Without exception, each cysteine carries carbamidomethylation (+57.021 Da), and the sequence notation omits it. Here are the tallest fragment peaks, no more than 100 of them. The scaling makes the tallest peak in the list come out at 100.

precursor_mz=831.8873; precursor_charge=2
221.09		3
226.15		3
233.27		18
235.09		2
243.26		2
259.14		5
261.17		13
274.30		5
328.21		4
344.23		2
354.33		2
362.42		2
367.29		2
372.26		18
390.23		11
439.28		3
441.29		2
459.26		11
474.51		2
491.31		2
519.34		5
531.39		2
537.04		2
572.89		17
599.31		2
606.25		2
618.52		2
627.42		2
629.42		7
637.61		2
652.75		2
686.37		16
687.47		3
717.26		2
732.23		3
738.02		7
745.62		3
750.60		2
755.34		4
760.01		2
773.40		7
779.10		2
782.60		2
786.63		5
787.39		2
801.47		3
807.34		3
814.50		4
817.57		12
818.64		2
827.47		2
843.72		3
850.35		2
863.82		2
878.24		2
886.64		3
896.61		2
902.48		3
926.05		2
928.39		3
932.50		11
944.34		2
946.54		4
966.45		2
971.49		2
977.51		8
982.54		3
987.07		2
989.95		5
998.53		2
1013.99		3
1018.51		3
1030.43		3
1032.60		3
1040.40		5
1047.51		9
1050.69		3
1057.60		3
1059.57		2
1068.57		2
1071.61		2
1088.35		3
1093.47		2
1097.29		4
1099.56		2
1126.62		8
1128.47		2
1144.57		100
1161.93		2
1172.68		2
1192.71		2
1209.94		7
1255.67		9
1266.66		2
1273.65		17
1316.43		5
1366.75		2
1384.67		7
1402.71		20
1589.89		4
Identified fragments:
459.26	y4
629.42	y6
686.37	y7
817.57	y8
932.50	y9
1047.51	y10
1144.57	y11
572.89	y11++
1273.65	y12
1402.71	y13
261.17	b2
390.23	b3
519.34	b4
977.51	b8
441.29	y4-H2O
1030.43	y10-NH3
1126.62	y11-H2O
1255.67	y12-H2O
1384.67	y13-H2O
243.26	b2-H2O
233.27	a2
491.31	a4
372.26	y3 or b3-H2O
687.47	y7 13C
818.64	y8 13C
Assignment: FLEEPDDMGGLSPQK
Certainty: very high, 99%
Formula: C72H111N17O26S | Theoretical neutral mass: 1661.7607 Da | Share of listed intensity explained: 61% | Backbone bonds with an ion: 9 of 14 | Neutral mass: 1661.760 Da

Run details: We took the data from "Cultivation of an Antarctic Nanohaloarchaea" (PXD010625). The study cultivates the Antarctic nanohaloarchaeon Candidatus Nanohaloarchaeum antarcticus and shows it depends on the haloarchaeal host Halorubrum lacusprofundi. Proteomics of an enrichment co-culture rich in the nanohaloarchaeon assessed its metabolic pathways and the very large SPEARE protein. Protein from one culture was separated by gel electrophoresis into molecular-weight slices, and each slice was analysed. Recorded for this sample: run type: fraction series; organism: Candidatus Nanohaloarchaeum antarcticus with Halorubrum lacusprofundi (enrichment co-culture); material: cells (whole cell protein extract); extract: SDS-PAGE gel slice, in-gel trypsin digest; fraction: gel slice 95-175 kDa. Proteolytic enzyme: trypsin. The instrument was Orbitrap Fusion Lumos. The fragment scans are low resolution (about ±0.5 m/z).